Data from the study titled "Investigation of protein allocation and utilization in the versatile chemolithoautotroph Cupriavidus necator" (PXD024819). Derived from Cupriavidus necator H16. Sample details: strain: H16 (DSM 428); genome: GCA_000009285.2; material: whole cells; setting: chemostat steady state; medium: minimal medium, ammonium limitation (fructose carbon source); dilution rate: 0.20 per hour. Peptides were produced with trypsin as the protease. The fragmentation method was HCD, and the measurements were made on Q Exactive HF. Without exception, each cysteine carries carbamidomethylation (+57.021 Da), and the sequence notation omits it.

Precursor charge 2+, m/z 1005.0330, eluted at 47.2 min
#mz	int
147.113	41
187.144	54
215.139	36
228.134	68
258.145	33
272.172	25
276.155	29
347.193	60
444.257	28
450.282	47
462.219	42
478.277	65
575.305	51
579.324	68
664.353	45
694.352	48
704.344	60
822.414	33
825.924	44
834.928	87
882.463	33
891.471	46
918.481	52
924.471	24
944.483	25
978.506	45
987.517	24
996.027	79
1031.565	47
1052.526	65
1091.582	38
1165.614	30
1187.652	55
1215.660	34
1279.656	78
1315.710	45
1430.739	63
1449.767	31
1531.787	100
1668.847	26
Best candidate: VQLHTN(+0.98)QGVITIELDAEK
Chance of being right: 99%
Modified residues: deamidation on N6 | Molecular formula: C87H145N23O31 | Monoisotopic mass: 2008.0477 Da | Bonds covered: 14 of 17 | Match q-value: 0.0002 | Source protein: Peptidyl-prolyl cis-trans isomerase (ppiB, Q0KCB2) | Species: Cupriavidus necator | Order taken from the database: V1-Q2, G8-V9, T11-I12
Assignments: 147.113 y1; 187.144 int(IT-CO); 215.139 int(IT); 228.134 b2; 258.145 y2-H2O; 276.155 y2; 347.193 y3; 450.282 a4; 462.219 y4; 478.277 b4; 575.305 y5; 579.324 b5; 694.352 b6; 704.344 y6; 822.414 b7; 825.924 y15-H2O(2+); 834.928 y15(2+); 882.463 y16-H2O(2+); 891.471 y16(2+); 918.481 y8; 978.506 b9; 996.027 precursor-H2O(2+); 1031.565 y9; 1091.582 b10; 1187.652 y11; 1315.710 y12; 1430.739 y13; 1531.787 y14; 1668.847 y15